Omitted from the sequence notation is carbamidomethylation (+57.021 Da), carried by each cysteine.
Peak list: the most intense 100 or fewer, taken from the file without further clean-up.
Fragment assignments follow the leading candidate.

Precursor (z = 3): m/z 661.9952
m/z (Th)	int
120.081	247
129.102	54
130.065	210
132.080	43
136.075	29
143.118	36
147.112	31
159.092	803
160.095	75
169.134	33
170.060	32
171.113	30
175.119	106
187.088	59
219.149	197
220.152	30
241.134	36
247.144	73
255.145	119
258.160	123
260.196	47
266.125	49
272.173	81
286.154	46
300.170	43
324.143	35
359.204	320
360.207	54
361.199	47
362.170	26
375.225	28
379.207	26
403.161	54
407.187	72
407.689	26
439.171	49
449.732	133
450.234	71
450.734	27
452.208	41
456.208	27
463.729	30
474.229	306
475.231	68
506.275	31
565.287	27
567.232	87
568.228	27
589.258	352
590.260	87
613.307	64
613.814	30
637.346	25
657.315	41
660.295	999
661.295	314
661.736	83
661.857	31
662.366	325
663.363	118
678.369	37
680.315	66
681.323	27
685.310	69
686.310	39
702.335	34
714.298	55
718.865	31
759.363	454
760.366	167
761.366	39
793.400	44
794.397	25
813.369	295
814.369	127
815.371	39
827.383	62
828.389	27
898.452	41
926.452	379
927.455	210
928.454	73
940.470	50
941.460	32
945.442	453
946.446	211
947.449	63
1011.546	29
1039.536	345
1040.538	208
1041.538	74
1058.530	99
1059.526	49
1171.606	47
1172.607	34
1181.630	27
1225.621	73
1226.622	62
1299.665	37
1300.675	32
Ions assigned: {"175.12": "y1 +R", "272.17": "y2 +P", "359.20": "y3 +S", "474.23": "y4 +D", "589.26": "y5 +D", "660.30": "y6 +A", "759.36": "y7 +V", "945.44": "y8 +W", "1058.53": "y9 +I", "1171.61": "y10 +I", "1299.67": "y11 +Q", "718.87": "y12++ +H", "247.14": "b2 +VF", "362.17": "b3 +D", "685.31": "b5 +WH", "813.37": "b6 +Q", "407.19": "b6++", "926.45": "b7 +I", "463.73": "b7++", "1039.54": "b8 +I", "1225.62": "b9 +W", "613.31": "b9++", "255.15": "y2-NH3", "219.15": "a2", "657.32": "a5", "898.45": "a7", "1011.55": "a8", "143.12": "int. VA-CO", "171.11": "int. VA", "258.16": "int. WV-CO", "266.13": "int. HQ", "286.15": "int. WV", "300.17": "int. IW", "324.14": "int. WH", "379.21": "int. HQI", "439.17": "int. DWH", "565.29": "int. WHQI", "567.23": "int. DWHQ", "120.08": "imm F", "159.09": "imm W", "160.10": "imm W isotope", "220.15": "a2 isotope", "360.21": "y3 isotope", "407.69": "b6++ isotope", "475.23": "y4 isotope", "590.26": "y5 isotope", "613.81": "b9++ isotope", "661.30": "y6 isotope", "686.31": "b5 isotope", "760.37": "y7 isotope", "761.37": "y7 2nd isotope", "814.37": "b6 isotope", "815.37": "b6 2nd isotope", "927.46": "b7 isotope", "928.45": "b7 2nd isotope", "946.45": "y8 isotope", "947.45": "y8 2nd isotope", "1040.54": "b8 isotope", "1041.54": "b8 2nd isotope", "1059.53": "y9 isotope", "1172.61": "y10 isotope", "1226.62": "b9 isotope", "1300.68": "y11 isotope"}
Suggested sequence: VFDWHQIIWVADDSPR
Assignment confidence: 0.99
Modified residues: none; Elemental formula: C93H130N24O25; Monoisotopic mass: 1982.9639 Da; Backbone bonds with an ion: 14 of 15; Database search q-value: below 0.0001; Protein: Ig-like domain-containing protein (LOC127359606, A0A8P4FVP1); Protein's organism: Dicentrarchus labrax; Measured neutral mass: 1982.964 Da

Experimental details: Species sampled: Dicentrarchus labrax. Recorded for this sample: material: blood serum. The proteins underwent trypsin digestion. The peptides were measured on Orbitrap Exploris 480.